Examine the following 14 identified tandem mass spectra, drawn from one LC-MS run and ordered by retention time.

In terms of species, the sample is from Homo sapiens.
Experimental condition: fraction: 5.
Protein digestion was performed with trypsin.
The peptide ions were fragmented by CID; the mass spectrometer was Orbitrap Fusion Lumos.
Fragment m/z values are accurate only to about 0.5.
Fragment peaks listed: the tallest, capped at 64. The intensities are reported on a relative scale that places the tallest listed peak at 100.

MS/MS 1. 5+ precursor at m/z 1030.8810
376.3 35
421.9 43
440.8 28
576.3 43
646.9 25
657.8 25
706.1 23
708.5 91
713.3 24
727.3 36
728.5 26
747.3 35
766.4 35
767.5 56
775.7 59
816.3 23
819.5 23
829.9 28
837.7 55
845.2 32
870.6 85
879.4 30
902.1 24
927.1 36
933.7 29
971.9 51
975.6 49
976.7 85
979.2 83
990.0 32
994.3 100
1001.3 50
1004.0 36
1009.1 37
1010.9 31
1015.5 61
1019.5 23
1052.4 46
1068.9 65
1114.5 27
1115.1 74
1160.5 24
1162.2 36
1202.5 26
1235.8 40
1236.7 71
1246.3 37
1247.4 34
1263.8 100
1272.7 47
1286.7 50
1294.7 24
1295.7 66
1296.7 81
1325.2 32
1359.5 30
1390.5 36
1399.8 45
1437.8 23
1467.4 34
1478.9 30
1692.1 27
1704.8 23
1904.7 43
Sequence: (+229.16)-LLRDDEAHLQEDQGEEEC(+57.02)FHDC(+57.02)SASFEEEPGADK(+229.16)VENK(+229.16)
Confidence: highly likely
Next best: none in contention
Error: -1.5 ppm | Intensity explained: 25% | Bond coverage: 15 of 37 | From protein: Tetratricopeptide repeat protein 1 (TTC1, Q99614) | Order taken from the database: L1-D4, E6-L9, Q10-E11, D12-E15, E16-F19, D21-C22, S23-A24, P30-D33, K34-N37
Labelled peaks: {"376.3": "y1", "708.5": "y9(2+)", "837.7": "y11(2+)", "902.1": "y12(2+)", "975.6": "y13(2+)", "1019.5": "y14(2+)", "1235.8": "y18(2+)", "727.3": "b4", "421.9": "b5(2+)", "646.9": "b9(2+)", "775.7": "b11(2+)", "990.0": "b15(2+)", "1272.7": "b19(2+)", "1478.9": "b22(2+)", "1359.5": "b33(3+)", "1015.5": "y22(3+) or b23(3+)"}

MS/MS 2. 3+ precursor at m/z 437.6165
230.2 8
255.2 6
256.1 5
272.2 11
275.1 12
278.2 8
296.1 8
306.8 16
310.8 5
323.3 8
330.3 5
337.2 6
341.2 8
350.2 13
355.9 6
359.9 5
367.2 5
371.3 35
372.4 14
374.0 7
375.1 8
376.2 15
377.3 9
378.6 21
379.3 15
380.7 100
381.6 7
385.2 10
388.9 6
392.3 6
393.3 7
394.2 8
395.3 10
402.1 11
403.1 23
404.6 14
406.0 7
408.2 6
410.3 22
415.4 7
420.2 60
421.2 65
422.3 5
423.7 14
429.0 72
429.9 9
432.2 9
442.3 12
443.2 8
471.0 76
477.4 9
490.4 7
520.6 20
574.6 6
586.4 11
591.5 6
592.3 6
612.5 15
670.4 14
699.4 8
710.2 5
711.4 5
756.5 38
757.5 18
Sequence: (+229.16)-ALTALGLAVPR
Confidence: highly likely
Next best: none in contention
Error: -0.6 ppm | Intensity explained: 28% | Bond coverage: 6 of 10 | From protein: ATPase family gene 2 protein homolog B (AFG2B, Q9BVQ7) | Order taken from the database: A1-A4, P10-R11
Labelled peaks: {"272.2": "y2", "371.3": "y3", "442.3": "y4", "278.2": "y5(2+)", "612.5": "y6", "306.8": "y6(2+)", "586.4": "b4", "699.4": "b5", "350.2": "b5(2+)", "756.5": "b6", "471.0": "b8(2+)", "520.6": "b9(2+)", "255.2": "y2-NH3", "757.5": "b6 M+1"}

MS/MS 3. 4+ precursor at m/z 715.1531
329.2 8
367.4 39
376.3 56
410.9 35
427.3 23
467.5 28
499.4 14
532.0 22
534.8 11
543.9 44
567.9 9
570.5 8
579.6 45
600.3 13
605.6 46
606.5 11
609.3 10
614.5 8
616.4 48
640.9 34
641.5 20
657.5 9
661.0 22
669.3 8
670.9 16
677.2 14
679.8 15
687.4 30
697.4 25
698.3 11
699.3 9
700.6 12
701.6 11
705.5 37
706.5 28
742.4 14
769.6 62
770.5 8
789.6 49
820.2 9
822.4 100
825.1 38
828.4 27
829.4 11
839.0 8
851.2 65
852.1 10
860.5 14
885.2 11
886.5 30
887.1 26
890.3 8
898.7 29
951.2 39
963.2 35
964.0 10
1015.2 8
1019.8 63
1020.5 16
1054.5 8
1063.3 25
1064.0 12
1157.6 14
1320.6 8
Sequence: (+229.16)-GIVDQSQQAYQEAFEISK(+229.16)K(+229.16) via the M+1 peak
Confidence: highly likely
Next best: (+229.16)-T(+79.97)GPPASIRGGGGGAEK(+229.16)ATPLAPK(+229.16) (less likely)
Intensity explained: 32% | Bond coverage: 14 of 18 | Order taken from the database: G1-V3, S6-Q8
Labelled peaks (best match): {"376.3": "y1", "367.4": "y2(2+)", "410.9": "y3(2+)", "467.5": "y4(2+)", "532.0": "y5(2+)", "605.6": "y6(2+)", "640.9": "y7(2+)", "705.5": "y8(2+)", "769.6": "y9(2+)", "851.2": "y10(2+)", "567.9": "y10(3+)", "886.5": "y11(2+)", "499.4": "b3", "614.5": "b4", "742.4": "b5"}

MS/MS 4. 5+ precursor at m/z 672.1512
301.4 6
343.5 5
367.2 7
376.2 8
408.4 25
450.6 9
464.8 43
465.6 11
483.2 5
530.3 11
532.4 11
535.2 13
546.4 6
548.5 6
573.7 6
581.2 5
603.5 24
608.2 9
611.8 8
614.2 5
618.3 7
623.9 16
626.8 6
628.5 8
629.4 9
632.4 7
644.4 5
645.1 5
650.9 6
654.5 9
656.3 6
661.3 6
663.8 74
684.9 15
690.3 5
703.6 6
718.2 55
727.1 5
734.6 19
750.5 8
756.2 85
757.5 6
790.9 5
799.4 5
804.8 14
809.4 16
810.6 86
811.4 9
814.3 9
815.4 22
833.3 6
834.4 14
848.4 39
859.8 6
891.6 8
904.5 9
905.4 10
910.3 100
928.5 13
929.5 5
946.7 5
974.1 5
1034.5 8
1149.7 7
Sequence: (+229.16)-HYVGELYNYGVDHLGEEAILQVHDK(+229.16)
Confidence: almost certain
Next best: none in contention
Error: -1.4 ppm | Intensity explained: 67% | Bond coverage: 13 of 24 | From protein: Rab3 GTPase-activating protein non-catalytic subunit (RAB3GAP2, Q9H2M9) | Order taken from the database: G4-E5, G10-V11, D12-H13, E16-D24
Labelled peaks: {"376.2": "y1", "734.6": "y11(2+)", "790.9": "y12(2+)", "611.8": "y14(3+)", "663.8": "y16(3+)", "718.2": "y17(3+)", "756.2": "y18(3+)", "810.6": "y19(3+)", "848.4": "y20(3+)", "910.3": "y22(3+)", "367.2": "b1", "530.3": "b2", "629.4": "b3", "815.4": "b5", "408.4": "b5(2+)", "928.5": "b6", "464.8": "b6(2+)", "546.4": "b7(2+)", "603.5": "b8(2+)", "684.9": "b9(2+)", "974.1": "b15(2+)", "929.5": "b6 M+1"}

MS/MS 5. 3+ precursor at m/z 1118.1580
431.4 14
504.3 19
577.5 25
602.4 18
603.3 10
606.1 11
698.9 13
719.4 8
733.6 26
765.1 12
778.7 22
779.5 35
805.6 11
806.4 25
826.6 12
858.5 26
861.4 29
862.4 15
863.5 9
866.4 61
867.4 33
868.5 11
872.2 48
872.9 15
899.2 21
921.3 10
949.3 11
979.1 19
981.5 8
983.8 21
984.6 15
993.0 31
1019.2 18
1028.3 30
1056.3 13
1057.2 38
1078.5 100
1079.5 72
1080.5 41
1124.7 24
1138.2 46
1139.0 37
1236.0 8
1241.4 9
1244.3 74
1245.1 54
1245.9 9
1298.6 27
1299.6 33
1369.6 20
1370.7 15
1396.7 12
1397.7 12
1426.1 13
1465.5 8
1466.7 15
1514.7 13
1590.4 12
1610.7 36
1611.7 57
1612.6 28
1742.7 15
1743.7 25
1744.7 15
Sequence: (+229.16)-TRDGSDYEGWC(+57.02)WPGSAGYPDFTNPTMR
Confidence: almost certain
Next best: none in contention
Error: -0.9 ppm | Intensity explained: 53% | Bond coverage: 16 of 26 | From protein: Neutral alpha-glucosidase AB (GANAB, Q14697) | Order taken from the database: T1-D3, G4-D6, Y7-E8, P13-G14, T22-N23, P24-R27
Labelled peaks: {"504.3": "y4", "719.4": "y6", "866.4": "y7", "981.5": "y8", "1078.5": "y9", "1241.4": "y10", "1298.6": "y11", "1369.6": "y12", "1610.7": "y15", "899.2": "y16(2+)", "979.1": "y17(2+)", "602.4": "b3", "861.4": "b6", "431.4": "b6(2+)", "577.5": "b8(2+)", "606.1": "b9(2+)", "1396.7": "b10", "698.9": "b10(2+)", "1742.7": "b12", "872.2": "b12(2+)", "949.3": "b14(2+)", "1028.3": "b16(2+)", "1056.3": "b17(2+)", "1138.2": "b18(2+)", "1244.3": "b20(2+)", "862.4": "b6 M+1", "867.4": "y7 M+1", "1079.5": "y9 M+1", "1370.7": "y12 M+1", "1397.7": "b10 M+1"}

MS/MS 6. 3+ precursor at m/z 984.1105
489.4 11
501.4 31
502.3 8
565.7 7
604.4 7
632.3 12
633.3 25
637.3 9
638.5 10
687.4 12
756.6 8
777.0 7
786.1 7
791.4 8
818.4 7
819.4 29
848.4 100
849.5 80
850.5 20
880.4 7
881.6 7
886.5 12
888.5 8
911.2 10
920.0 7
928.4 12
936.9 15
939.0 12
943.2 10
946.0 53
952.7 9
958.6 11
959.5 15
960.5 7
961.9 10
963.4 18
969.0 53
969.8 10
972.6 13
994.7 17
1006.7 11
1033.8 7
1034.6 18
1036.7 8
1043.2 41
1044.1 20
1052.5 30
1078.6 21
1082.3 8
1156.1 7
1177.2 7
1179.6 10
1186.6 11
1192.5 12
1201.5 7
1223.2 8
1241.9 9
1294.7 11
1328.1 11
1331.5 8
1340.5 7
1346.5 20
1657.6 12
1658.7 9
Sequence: (+229.16)-TGIPS(+79.97)GDELDSFETNTEPDFNISR
Confidence: highly likely
Next best: none in contention
Error: -0.8 ppm | Intensity explained: 32% | Bond coverage: 9 of 23 | From protein: Rho guanine nucleotide exchange factor 28 (ARHGEF28, Q8N1W1) | Order taken from the database: T1-I3, S5-E8, S11-E13, T16-E17, P18-R24
Labelled peaks: {"848.4": "y7", "1078.6": "y9", "1192.5": "y10", "886.5": "y15(2+)", "943.2": "y16(2+)", "1177.2": "y20(2+)", "501.4": "b3", "1179.6": "b9", "1294.7": "b10", "1657.6": "b13", "880.4": "b14(2+)", "936.9": "b15(2+)", "959.5": "y8-H2O", "1043.2": "b17-H2O(2+)", "489.4": "y4 or y8(2+)", "502.3": "b3 M+1", "1658.7": "b13 M+1"}

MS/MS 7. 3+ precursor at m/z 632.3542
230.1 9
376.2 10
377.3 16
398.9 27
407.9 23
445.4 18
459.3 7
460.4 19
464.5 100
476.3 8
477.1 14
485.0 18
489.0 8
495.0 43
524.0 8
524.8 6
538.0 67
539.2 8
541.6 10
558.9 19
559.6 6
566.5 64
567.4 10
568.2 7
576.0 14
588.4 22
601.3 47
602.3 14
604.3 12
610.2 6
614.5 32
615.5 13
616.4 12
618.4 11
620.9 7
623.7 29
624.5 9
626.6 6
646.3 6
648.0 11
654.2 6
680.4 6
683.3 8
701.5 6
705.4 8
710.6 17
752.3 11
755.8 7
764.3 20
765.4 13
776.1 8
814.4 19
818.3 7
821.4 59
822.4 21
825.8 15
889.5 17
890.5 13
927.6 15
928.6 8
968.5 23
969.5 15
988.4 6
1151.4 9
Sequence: (+229.16)-STPVSILFGYPLSER
Confidence: almost certain
Next best: none in contention
Error: +0.2 ppm | Intensity explained: 53% | Bond coverage: 7 of 14 | From protein: Ankyrin repeat domain-containing protein 12 (ANKRD12, Q6UB98) | Order taken from the database: S1-V4, P11-R15
Labelled peaks: {"601.3": "y5", "764.3": "y6", "821.4": "y7", "968.5": "y8", "485.0": "y8(2+)", "541.6": "y9(2+)", "614.5": "b4", "701.5": "b5", "814.4": "b6", "927.6": "b7", "464.5": "b7(2+)", "538.0": "b8(2+)", "566.5": "b9(2+)", "648.0": "b10(2+)", "683.3": "b5-H2O", "626.6": "precursor-H2O(3+)", "602.3": "y5 M+1", "615.5": "b4 M+1", "765.4": "y6 M+1", "822.4": "y7 M+1", "928.6": "b7 M+1", "969.5": "y8 M+1"}

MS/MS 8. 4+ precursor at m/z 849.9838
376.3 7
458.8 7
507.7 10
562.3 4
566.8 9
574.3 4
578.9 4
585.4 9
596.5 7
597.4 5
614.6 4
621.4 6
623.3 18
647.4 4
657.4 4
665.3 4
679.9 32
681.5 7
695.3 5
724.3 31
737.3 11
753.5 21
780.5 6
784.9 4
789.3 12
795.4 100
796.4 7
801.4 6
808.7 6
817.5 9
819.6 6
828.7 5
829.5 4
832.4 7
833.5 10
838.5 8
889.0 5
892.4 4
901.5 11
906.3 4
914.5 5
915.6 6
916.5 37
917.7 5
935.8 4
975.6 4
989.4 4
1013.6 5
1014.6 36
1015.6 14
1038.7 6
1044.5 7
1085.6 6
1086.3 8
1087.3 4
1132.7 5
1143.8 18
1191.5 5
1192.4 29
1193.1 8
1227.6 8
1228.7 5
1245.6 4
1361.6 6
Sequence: (+229.16)-ISNIEDLPPLYTLNK(+229.16)PLLSGISNAEAR
Confidence: highly likely
Next best: none in contention
Error: -0.3 ppm | Intensity explained: 38% | Bond coverage: 8 of 26 | From protein: Double-stranded RNA-specific editase 1 (ADARB1, P78563) | Order taken from the database: I1-I4, E5-D6, P9-L10, Y11-K15, P16-S19, G20-I21, S22-R27
Labelled peaks: {"647.4": "y6", "817.5": "y8", "1227.6": "y12", "1038.7": "y17(2+)", "1143.8": "y19(2+)", "1192.4": "y20(2+)", "795.4": "y20(3+)", "657.4": "b4", "901.5": "b6", "1014.6": "b7", "789.3": "y20-H2O(3+)", "1015.6": "b7 M+1", "1228.7": "y12 M+1"}

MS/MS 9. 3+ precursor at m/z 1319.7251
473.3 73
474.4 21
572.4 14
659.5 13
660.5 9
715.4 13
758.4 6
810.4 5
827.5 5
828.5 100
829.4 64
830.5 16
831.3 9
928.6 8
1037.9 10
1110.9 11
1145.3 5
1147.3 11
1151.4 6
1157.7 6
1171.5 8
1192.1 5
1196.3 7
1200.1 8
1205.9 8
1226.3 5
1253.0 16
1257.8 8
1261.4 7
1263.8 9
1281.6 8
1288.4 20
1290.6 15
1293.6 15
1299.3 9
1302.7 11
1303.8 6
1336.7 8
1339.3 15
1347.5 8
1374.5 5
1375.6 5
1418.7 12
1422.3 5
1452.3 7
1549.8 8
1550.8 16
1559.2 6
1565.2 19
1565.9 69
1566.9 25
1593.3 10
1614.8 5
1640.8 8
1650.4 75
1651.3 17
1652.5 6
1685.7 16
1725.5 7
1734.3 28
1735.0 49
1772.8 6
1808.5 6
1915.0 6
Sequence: (+229.16)-GGEELLPPESTPIPANLSQNLEAAAATQVAVSVPK(+229.16)
Confidence: highly likely
Next best: none in contention
Error: +0.6 ppm | Intensity explained: 30% | Bond coverage: 9 of 34 | From protein: Eukaryotic translation initiation factor 4 gamma 1 (EIF4G1, Q04637) | Order taken from the database: G1-L5, P7-P12, P14-A26, T27-Q28, V29-A30, V33-K35
Labelled peaks: {"572.4": "y3", "659.5": "y4", "758.4": "y5", "928.6": "y7", "1157.7": "y9", "1261.4": "y23(2+)", "715.4": "b5", "828.5": "b6", "1549.8": "b13", "1147.3": "y21-H2O(2+)", "810.4": "b6-H2O", "1418.7": "b12-H2O", "1640.8": "b31-H2O(2+)", "473.3": "y2 or b3", "1565.2": "b29(2+) or y29(2+)"}

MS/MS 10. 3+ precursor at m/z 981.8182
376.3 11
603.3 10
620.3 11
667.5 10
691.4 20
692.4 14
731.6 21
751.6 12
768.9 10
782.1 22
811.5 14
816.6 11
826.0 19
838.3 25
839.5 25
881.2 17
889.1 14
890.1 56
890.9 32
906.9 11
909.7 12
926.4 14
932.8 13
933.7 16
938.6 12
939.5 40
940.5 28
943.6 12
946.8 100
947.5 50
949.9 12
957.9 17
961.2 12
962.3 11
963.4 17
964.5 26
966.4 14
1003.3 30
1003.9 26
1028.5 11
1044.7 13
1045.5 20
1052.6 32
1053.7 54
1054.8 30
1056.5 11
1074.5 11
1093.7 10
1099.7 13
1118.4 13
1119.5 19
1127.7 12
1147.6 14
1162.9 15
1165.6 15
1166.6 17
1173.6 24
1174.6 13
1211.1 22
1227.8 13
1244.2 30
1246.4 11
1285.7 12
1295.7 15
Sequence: (+229.16)-RAEMNELMEQTSEIITFAESGTAR
Confidence: highly likely
Next best: none in contention
Error: +0.4 ppm | Intensity explained: 43% | Bond coverage: 9 of 23 | From protein: Inhibin beta A chain (INHBA, P08476) | Order taken from the database: R1-A2, E3-E9, S12-E13, F17-A18, E19-R24
Labelled peaks: {"620.3": "y6", "838.3": "y8", "939.5": "y9", "1052.6": "y10", "1165.6": "y11", "1244.2": "y22(2+)", "667.5": "b9(2+)", "731.6": "b10(2+)", "782.1": "b11(2+)", "890.1": "b13(2+)", "946.8": "b14(2+)", "1003.3": "b15(2+)", "1053.7": "b16(2+)", "1162.9": "b18(2+)", "1056.5": "b7-NH3", "816.6": "b12-H2O(2+)", "1044.7": "b16-H2O(2+)", "691.4": "y7 or y13(2+)", "940.5": "y9 M+1"}

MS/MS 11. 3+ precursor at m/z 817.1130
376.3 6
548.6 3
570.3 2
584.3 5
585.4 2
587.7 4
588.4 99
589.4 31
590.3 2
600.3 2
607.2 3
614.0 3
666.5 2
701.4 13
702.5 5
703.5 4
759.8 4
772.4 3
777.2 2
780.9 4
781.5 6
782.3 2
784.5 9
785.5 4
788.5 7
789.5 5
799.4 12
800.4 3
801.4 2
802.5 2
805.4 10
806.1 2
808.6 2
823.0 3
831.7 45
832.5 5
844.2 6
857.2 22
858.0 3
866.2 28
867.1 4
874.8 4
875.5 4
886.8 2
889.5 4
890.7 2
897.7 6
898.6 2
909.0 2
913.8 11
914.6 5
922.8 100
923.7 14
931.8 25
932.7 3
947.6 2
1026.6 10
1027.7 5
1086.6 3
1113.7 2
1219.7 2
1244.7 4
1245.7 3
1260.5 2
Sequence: (+229.16)-QIISILESMSNDTSLPDK(+229.16)
Confidence: almost certain
Next best: none in contention
Error: -0.6 ppm | Intensity explained: 71% | Bond coverage: 12 of 17 | From protein: Mitogen-activated protein kinase kinase kinase 20 (MAP3K20, Q9NYL2) | Order taken from the database: Q1-I3, S4-I5, N11-D12, P16-D17
Labelled peaks: {"376.3": "y1", "588.4": "y3", "701.4": "y4", "788.5": "y5", "889.5": "y6", "584.3": "b3", "784.5": "b5", "897.7": "b6", "1026.6": "b7", "1113.7": "b8", "1244.7": "b9", "666.5": "b10(2+)", "831.7": "b13(2+)", "931.8": "b15(2+)", "570.3": "y3-H2O", "866.2": "b14-H2O(2+)", "922.8": "b15-H2O(2+)", "585.4": "b3 M+1", "589.4": "y3 M+1", "702.5": "y4 M+1", "785.5": "b5 M+1", "890.7": "y6 M+1", "898.6": "b6 M+1", "1027.7": "b7 M+1", "1245.7": "b9 M+1"}

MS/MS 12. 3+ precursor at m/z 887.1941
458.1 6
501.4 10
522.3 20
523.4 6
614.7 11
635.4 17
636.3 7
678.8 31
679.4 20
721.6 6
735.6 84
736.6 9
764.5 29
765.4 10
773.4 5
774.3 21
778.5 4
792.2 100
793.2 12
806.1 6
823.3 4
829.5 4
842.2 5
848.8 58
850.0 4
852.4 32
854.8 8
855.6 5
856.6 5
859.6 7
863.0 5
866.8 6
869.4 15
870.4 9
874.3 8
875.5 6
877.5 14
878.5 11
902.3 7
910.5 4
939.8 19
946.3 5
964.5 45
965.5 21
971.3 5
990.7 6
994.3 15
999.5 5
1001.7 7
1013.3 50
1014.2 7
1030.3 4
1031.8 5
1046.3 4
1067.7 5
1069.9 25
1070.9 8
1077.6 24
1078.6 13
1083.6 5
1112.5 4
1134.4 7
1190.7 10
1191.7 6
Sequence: (+229.16)-K(+229.16)TLLSPEEILLSIEIPYSR
Confidence: almost certain
Next best: none in contention
Error: -0.3 ppm | Intensity explained: 67% | Bond coverage: 10 of 18 | From protein: Xanthine dehydrogenase/oxidase (XDH, P47989) | Order taken from the database: K1-S5, P6-E7, P16-R19
Labelled peaks: {"522.3": "y4", "635.4": "y5", "764.5": "y6", "877.5": "y7", "964.5": "y8", "1077.6": "y9", "1190.7": "y10", "1001.7": "b5", "501.4": "b5(2+)", "614.7": "b7(2+)", "678.8": "b8(2+)", "735.6": "b9(2+)", "792.2": "b10(2+)", "848.8": "b11(2+)", "1013.3": "b14(2+)", "1069.9": "b15(2+)", "859.6": "y7-H2O", "939.8": "b13-H2O(2+)", "523.4": "y4 M+1", "636.3": "y5 M+1", "765.4": "y6 M+1", "965.5": "y8 M+1", "1078.6": "y9 M+1", "1191.7": "y10 M+1"}

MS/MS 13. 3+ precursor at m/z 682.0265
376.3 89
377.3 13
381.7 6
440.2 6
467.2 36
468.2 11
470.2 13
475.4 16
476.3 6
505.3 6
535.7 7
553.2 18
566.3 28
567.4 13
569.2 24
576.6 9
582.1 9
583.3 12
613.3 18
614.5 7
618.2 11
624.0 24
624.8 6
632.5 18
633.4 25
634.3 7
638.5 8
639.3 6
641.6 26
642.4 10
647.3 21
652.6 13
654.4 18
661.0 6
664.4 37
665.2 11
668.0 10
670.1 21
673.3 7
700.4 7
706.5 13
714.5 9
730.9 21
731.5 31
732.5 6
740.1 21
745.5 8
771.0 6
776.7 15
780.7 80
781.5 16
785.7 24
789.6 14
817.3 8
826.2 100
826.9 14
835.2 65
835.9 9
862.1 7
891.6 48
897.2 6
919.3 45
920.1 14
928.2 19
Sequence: (+42.01)-M(+15.99)NYVGQLAETVFGTVK(+229.16)
Confidence: almost certain
Next best: none in contention
Error: +1.3 ppm | Intensity explained: 52% | Bond coverage: 9 of 15 | From protein: Phosphatidate phosphatase LPIN3 (LPIN3, Q9BQK8) | Order taken from the database: N2-Y3, G5-T10
Labelled peaks: {"376.3": "y1", "475.4": "y2", "576.6": "y3", "633.4": "y4", "780.7": "y5", "740.1": "y12(2+)", "789.6": "y13(2+)", "928.2": "y15(2+)", "467.2": "b3", "566.3": "b4", "583.3": "b10(2+)", "706.5": "b12(2+)", "785.7": "b14(2+)", "835.2": "b15(2+)", "624.0": "b11-H2O(2+)", "826.2": "b15-H2O(2+)", "377.3": "y1 M+1", "468.2": "b3 M+1", "476.3": "y2 M+1", "567.4": "b4 M+1", "634.3": "y4 M+1", "781.5": "y5 M+1"}

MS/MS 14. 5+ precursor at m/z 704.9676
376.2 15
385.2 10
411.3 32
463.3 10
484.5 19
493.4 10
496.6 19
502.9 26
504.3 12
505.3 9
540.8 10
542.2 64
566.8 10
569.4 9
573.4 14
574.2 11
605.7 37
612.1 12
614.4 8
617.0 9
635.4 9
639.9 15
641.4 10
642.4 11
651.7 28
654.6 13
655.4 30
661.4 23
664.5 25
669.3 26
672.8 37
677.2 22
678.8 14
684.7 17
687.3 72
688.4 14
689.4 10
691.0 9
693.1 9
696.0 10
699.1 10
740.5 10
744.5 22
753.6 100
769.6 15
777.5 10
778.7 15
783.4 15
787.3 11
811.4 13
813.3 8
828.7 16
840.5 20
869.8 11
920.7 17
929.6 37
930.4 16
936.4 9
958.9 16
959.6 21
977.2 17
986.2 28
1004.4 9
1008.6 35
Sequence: (+229.16)-DNNPVVVLENELMYGVPFEFPPEAQSK(+229.16)
Confidence: highly likely
Next best: none in contention
Error: +0.4 ppm | Intensity explained: 15% | Bond coverage: 4 of 26 | From protein: Pyruvate dehydrogenase E1 component subunit beta, mitochondrial (PDHB, P11177) | Order taken from the database: D1-G15, P17-Q25
Labelled peaks: {"376.2": "y1", "463.3": "y2", "753.6": "y11(2+)", "958.9": "b15(2+)", "1008.6": "b16(2+)", "573.4": "b3 or y3-H2O"}